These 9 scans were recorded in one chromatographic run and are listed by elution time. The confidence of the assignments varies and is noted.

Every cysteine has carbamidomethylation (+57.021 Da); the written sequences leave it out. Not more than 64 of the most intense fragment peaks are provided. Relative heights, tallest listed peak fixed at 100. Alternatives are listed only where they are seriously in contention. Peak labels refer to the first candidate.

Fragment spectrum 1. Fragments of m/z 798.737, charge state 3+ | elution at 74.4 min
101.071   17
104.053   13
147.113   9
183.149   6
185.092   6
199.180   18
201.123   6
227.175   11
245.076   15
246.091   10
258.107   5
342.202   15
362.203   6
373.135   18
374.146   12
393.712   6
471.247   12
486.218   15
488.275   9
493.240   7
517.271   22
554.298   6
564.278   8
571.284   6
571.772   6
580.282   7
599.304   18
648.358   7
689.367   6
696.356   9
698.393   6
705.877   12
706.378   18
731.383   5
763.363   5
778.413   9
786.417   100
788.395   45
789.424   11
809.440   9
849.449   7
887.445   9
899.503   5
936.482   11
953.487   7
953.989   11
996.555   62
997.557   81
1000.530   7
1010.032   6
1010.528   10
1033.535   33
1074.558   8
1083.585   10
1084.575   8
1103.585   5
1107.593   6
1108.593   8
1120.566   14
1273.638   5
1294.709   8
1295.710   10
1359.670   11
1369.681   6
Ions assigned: -
Shortlist: not identified
Precursor neutral mass: 2393.189 Da
A peptide near this m/z would explain some peaks: MNQLSDRLNSLSPSATLAMSQK, 3+, precursor 798.07. Ions: y_1 147.113, b_2 246.091, y_3 362.203, b_3 374.146, y_5 564.278, y_7 778.413, y_8 849.449, y_9 936.482, y_10 1033.535, y_11 1120.566, b_12 1359.670

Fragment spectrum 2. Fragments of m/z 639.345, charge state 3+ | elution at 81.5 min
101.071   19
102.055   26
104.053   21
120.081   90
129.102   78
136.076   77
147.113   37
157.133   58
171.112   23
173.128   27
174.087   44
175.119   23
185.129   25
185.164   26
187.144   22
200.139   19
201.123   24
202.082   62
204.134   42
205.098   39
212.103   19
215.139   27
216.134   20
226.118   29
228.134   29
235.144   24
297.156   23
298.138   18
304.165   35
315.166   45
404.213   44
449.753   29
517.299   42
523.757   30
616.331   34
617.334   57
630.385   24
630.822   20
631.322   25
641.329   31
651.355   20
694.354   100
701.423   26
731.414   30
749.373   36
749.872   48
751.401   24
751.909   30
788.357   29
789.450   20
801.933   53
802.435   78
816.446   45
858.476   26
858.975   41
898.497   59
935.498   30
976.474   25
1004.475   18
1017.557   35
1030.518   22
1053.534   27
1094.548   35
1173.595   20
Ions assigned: -
Shortlist: no reliable match
Precursor neutral mass: 1915.013 Da
A peptide near this m/z would explain some peaks: NSLTLSKEEVDALIAEGK, 3+, precursor 639.68. Ions: y_1 147.113, b_2 202.082, y_2 204.134, b_3 315.166, y_4 404.213, y_5 517.299, b_6 616.331, y_6 630.385, y_7 701.423, y_8 816.446, y_11 1173.595

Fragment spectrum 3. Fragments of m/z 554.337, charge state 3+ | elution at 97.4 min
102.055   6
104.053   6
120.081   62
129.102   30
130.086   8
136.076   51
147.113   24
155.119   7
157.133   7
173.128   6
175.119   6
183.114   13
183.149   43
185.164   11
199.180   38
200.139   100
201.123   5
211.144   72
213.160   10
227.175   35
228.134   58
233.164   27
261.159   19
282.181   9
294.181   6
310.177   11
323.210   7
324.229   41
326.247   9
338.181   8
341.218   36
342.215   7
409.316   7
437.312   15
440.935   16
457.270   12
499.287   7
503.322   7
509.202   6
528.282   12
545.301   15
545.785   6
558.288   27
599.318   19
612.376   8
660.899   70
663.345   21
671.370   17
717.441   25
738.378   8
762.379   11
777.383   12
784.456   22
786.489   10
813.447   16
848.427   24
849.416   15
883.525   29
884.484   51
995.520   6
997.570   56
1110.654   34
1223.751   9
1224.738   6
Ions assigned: -
Shortlist: unassigned
Precursor neutral mass: 1659.989 Da

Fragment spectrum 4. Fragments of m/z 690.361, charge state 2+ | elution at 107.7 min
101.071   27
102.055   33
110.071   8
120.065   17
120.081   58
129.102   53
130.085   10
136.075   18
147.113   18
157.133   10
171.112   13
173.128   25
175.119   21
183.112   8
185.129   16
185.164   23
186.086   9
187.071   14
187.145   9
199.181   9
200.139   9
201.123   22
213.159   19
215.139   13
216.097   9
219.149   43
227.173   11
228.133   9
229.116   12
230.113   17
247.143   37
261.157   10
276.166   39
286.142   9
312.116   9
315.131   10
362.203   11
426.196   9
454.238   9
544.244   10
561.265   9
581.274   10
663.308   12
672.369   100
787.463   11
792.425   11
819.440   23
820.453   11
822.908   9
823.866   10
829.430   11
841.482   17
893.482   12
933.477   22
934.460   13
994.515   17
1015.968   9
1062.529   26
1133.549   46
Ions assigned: -
Shortlist: no peptide assigned
Precursor neutral mass: 1378.707 Da

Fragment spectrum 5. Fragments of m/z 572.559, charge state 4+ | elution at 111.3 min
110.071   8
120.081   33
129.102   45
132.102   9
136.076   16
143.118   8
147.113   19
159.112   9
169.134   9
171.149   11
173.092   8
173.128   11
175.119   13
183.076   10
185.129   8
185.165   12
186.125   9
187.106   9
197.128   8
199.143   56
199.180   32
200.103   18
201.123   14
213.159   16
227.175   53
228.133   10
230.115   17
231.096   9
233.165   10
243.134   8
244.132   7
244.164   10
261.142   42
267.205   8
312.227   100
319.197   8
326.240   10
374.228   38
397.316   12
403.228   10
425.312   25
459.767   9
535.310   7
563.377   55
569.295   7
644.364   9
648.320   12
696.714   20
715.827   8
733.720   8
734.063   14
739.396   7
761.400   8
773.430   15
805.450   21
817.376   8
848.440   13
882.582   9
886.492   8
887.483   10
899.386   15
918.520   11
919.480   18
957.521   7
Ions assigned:
| m/z | ion |
|---|---|
| 147.113 | y_1 |
| 319.197 | y_3 |
| 648.320 | y_6 |
| 761.400 | y_7 |
| 848.440 | y_8 |
| 919.480 | y_9 |
| 696.714 | y_19(3+) |
| 739.396 | y_20(3+) |
| 200.103 | b_2 |
| 129.102 | y_1-18 |
| 201.123 | y_2-17 |
| 183.076 | b_2-17 |
Shortlist: {"AQSDLQKQIDKLASLDDVTAK": "probable"}
Cleavages seen: 8 of 20 | Precursor neutral mass: 2286.207 Da

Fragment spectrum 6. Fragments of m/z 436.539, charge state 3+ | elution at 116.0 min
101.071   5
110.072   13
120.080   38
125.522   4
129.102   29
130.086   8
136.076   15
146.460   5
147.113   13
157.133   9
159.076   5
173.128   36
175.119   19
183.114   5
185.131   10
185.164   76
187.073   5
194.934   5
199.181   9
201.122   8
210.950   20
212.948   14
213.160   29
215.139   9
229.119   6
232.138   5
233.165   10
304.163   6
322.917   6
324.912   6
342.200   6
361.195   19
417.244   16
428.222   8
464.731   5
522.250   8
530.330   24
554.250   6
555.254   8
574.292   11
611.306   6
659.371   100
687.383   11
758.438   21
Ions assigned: -
Shortlist: none found
Precursor neutral mass: 1306.595 Da
A peptide near this m/z would explain some peaks: LVEIIER, 2+, precursor 436.27. Ions: y_1 175.119, b_2 213.160, y_2 304.163, b_3 342.200, y_3 417.244, y_4 530.330, y_5 659.371, y_6 758.438

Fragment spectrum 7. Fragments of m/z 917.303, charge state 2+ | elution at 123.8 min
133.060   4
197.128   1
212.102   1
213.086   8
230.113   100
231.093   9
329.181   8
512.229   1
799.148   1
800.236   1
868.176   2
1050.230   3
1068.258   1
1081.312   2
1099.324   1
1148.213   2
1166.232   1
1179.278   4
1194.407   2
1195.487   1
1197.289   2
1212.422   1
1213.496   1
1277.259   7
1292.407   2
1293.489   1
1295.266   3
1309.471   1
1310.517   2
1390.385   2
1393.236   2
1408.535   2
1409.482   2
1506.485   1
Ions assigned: -
Shortlist: no confident match
Precursor neutral mass: 1832.591 Da

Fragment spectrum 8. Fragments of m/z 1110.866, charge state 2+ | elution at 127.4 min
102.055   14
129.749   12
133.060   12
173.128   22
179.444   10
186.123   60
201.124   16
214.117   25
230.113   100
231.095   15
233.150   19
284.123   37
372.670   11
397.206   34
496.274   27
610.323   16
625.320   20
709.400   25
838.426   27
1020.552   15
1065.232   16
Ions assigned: -
Shortlist: unknown
Precursor neutral mass: 2219.717 Da

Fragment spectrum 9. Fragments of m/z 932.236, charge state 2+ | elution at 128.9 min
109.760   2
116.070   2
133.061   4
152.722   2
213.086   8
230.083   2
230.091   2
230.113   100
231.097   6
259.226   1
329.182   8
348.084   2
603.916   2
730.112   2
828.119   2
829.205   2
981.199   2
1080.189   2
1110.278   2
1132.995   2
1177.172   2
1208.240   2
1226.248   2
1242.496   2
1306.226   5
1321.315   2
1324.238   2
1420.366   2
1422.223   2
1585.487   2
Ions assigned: -
Shortlist: none found
Precursor neutral mass: 1862.457 Da

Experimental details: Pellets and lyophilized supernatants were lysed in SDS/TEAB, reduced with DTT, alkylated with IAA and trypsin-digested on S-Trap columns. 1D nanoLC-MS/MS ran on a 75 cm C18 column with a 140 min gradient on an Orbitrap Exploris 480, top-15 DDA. The proteins had been digested by trypsin. Acquisition details: instrument Orbitrap Exploris 480, fragmentation HCD.